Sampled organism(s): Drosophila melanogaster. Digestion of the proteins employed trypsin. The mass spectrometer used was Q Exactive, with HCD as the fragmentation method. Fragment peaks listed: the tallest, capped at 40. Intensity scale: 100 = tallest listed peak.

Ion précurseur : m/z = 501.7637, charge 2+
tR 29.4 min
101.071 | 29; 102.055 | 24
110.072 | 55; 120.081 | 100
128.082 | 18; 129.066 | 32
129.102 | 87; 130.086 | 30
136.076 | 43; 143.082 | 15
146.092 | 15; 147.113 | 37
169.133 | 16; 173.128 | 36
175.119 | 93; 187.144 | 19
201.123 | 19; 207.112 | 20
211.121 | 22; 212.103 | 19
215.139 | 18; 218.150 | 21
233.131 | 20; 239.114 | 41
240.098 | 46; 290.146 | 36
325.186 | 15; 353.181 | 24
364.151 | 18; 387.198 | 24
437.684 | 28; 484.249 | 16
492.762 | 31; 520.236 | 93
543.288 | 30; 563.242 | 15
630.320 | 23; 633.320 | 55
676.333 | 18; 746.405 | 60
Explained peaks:
m/z 175.119: y1 +R
m/z 290.146: y2 +D
m/z 520.236: y4 +TE
m/z 633.320: y5 +I
m/z 746.405: y6 +L
m/z 239.114: b2-H2O
m/z 240.098: b2-NH3
m/z 353.181: b3-NH3
m/z 101.071: a1
m/z 492.762: prec-H2O 2+
m/z 102.055: E immonium
Best candidate: QQLITEDR (99%)
Chemical formula: C41H71N13O16
Calculated mass: 1001.5142 Da
Cleavages seen: 5 of 7
Protein: Kinesin-like protein Klp61F (Klp61F, P46863)
Taxon: Drosophila melanogaster